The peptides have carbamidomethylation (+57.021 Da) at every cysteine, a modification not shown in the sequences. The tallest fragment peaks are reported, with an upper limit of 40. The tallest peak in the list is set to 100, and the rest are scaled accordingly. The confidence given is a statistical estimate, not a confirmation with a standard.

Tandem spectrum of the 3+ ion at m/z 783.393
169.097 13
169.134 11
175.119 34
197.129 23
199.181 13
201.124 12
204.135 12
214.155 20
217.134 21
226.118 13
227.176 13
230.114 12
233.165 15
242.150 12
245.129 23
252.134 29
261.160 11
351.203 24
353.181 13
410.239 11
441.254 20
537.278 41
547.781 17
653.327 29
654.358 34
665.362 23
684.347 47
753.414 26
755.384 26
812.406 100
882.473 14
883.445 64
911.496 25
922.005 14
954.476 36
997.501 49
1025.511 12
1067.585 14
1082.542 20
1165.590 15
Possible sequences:
* PFPVGGVVEDPATGAAAGAFGAYAR	near certain, 99%
Mods: none | Monoisotopic mass: 2347.1597 Da | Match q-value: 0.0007 | Source protein: PhzF family phenazine biosynthesis protein (OGH68_30175, A0ABY6IEA9) | Location: 218-242 | Measured neutral mass: 2347.157 Da | Specificity: one end was not made by the enzyme
Matched peaks:
169.097	int(PA)
169.134	int(PV-CO)
175.119	y1
197.129	int(PV)
217.134	a2
230.114	int(ATG)
245.129	b2
410.239	int(PVGGV)
441.254	b4
537.278	y5
654.358	b7
684.347	y6
755.384	y7
812.406	y8
882.473	b9
883.445	y9
954.476	y10
997.501	b10
1025.511	y11
1082.542	y12
1165.590	b12

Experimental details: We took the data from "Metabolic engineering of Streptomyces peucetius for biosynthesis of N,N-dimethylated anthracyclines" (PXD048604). Source organism: Streptomyces peucetius subsp. caesius. Protein digestion was performed with trypsin. Spectra from Q Exactive HF, fragmentation method HCD.